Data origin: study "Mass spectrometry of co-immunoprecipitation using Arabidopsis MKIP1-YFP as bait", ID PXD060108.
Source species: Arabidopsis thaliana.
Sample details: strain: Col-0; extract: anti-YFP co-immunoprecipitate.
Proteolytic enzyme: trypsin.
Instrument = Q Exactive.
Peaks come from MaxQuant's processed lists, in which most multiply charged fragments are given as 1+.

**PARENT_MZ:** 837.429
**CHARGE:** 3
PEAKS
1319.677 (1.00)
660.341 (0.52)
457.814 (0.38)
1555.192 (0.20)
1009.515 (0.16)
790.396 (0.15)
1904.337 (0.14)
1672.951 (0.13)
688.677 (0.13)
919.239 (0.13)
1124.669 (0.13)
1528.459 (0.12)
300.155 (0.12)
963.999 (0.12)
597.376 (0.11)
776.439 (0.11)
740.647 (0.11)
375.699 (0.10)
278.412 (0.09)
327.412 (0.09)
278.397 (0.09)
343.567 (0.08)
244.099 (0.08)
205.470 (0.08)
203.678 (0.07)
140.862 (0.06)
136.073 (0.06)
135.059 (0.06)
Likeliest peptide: LGEIEEFILM[Oxidation]PNVANLQHVGDR
Probability: 60%
Close rivals: something else (40%)
Precursor neutral mass: 2509.265 Da
What each peak is:
300.155: b3
660.341: y12^2
790.396: y14^2
1009.515: y9
1319.677: y12